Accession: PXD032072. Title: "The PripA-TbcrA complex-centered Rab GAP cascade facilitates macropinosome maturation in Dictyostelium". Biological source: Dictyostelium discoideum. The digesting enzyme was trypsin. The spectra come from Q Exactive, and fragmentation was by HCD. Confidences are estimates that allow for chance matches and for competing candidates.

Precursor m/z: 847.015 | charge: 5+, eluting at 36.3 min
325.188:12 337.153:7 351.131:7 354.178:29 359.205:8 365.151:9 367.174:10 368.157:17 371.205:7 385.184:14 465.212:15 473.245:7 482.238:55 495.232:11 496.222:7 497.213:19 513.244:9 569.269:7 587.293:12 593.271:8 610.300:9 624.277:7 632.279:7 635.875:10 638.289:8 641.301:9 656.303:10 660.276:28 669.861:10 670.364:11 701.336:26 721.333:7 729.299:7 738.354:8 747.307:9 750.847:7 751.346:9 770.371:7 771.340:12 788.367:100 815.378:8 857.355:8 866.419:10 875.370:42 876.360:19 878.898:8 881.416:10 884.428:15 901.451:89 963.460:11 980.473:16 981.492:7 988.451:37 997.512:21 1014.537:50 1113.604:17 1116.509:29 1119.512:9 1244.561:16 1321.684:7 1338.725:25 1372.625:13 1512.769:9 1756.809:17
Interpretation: HGSTNYSQLQQQQQQPQQQPQQQSSPQVIISNNNSPR
Posterior probability: 0.99
Formula: C174H276N60O64; Backbone bonds with an ion: 21 of 36; Protein: PH domain-containing protein DDB_G0275795 (DDB_G0275795, Q1ZXL0); Protein's organism: Dictyostelium discoideum; Precursor neutral mass: 4230.039 Da; Order not shown by the fragments: H1-N5, P16-Q19, P20-Q23, P26-Q27, S35-R37
Annotation:
359.205	y3
473.245	y4
587.293	y5
701.336	y6
788.367	y7
901.451	y8
1014.537	y9
1113.604	y10
1338.725	y12
669.861	y12(2+)
1512.769	y14
997.512	y18(2+)
497.213	b5
660.276	b6
747.307	b7
875.370	b8
988.451	b9
1116.509	b10
1244.561	b11
1372.625	b12
750.847	b13(2+)
1756.809	b15
878.898	b15(2+)
1119.512	b19(2+)
771.340	y7-NH3
884.428	y8-NH3
1321.684	y12-NH3
729.299	b7-H2O
857.355	b8-H2O
632.279	a6
325.188	internal PQV
354.178	internal QQP
385.184	internal QQQ
482.238	internal QQQP
513.244	internal QQQQ
569.269	internal PQQQS
656.303	internal PQQQSS
670.364	y12(2+)+i
751.346	b13(2+)+i